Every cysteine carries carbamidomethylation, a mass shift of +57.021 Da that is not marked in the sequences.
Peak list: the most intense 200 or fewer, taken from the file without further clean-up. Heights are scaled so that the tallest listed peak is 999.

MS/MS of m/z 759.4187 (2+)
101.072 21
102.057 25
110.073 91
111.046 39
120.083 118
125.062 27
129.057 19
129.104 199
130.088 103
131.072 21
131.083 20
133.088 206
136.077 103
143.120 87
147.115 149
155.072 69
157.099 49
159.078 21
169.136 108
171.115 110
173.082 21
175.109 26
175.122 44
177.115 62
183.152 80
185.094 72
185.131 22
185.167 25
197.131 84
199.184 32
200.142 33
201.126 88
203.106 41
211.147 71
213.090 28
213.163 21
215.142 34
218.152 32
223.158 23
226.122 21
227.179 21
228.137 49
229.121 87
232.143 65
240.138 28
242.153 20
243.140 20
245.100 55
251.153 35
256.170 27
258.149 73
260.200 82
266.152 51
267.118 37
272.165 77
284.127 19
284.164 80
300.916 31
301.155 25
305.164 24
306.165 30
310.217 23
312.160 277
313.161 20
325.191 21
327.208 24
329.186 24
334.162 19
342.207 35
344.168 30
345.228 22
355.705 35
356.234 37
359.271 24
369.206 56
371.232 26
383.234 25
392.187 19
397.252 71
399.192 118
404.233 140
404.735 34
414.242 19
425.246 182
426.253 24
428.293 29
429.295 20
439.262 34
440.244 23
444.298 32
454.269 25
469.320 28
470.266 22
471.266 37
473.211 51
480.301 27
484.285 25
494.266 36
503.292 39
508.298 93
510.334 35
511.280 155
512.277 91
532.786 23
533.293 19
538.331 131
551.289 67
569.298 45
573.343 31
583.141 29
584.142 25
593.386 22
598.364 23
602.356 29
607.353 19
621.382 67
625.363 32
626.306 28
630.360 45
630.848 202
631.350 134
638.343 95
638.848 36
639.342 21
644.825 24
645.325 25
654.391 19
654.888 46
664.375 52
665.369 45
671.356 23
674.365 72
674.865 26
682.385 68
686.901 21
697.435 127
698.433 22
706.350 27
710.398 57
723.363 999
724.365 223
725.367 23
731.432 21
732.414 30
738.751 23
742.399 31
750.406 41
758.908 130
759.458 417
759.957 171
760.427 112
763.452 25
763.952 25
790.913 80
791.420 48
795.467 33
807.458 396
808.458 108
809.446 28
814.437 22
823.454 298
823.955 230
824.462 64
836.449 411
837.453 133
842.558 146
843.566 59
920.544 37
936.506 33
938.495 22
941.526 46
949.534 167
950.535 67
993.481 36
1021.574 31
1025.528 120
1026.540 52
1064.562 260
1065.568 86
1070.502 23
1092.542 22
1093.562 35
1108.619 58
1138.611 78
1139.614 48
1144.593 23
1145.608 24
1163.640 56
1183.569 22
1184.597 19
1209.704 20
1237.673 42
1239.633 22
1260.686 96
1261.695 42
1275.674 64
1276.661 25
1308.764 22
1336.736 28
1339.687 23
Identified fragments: 175.122 y1 +R | 232.143 y2 +G | 369.206 y3 +H | 440.244 y4 +A | 511.280 y5 +A | 626.306 y6 +D | 723.363 y7 +P | 836.449 y8 +L | 949.534 y9 +I | 1064.562 y10 +D | 532.786 y10(2+) | 1163.640 y11 +V | 1260.686 y12 +P | 630.848 y12(2+) | 674.365 y13(2+) +S | 171.115 b2 +GL | 258.149 b3 +S | 454.269 b5 +PV | 569.298 b6 +D | 682.385 b7 +I | 795.467 b8 +L | 240.138 b3-H2O | 551.289 b6-H2O | 664.375 b7-H2O | 143.120 a2 | 654.391 a7 | 750.406 parent-H2O(2+) | 266.152 int SPV-H2O | 284.127 int PDA | 284.164 int SPV | 312.160 int PVD | 342.207 int DIL | 397.252 int LSPV | 399.192 int SPVD | 425.246 int PVDI | 439.262 int DILP | 538.331 int PVDIL | 110.073 imm H | 313.161 int PVD 13C | 426.253 int PVDI 13C | 533.293 y10(2+) 13C | 631.350 y12(2+) 13C | 674.865 y13(2+) 13C | 724.365 y7 13C | 725.367 y7 13C2 | 837.453 y8 13C | 950.535 y9 13C | 1065.568 y10 13C | 1261.695 y12 13C
Top hit: GLSPVDILPDAAHGR, 99%
Theoretical neutral mass: 1516.7998 Da
Error: +15.2 ppm
Intensity explained: 39%
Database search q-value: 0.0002
Likely co-fragmented peptide: KNLIEVPM[Oxidation]VESTIPHEVIGR (3+, m/z 759.76): 345.228 y3 | 356.234 b3 | 444.298 y4 | 469.320 b4 | 573.343 y5 | 598.364 b5 | 697.435 b6 | 807.458 y7 | 920.544 y8 | 941.526 b8 | 1108.619 y10 | 1237.673 y11 | 1336.736 y12

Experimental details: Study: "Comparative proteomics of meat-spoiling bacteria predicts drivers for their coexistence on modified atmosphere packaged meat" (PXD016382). Conditions of this sample: material: bacterial cells; medium: meat simulation medium; time: exponential growth phase. Digestion protease: trypsin. The instrument was Q Exactive HF-X, and the fragmentation method was HCD.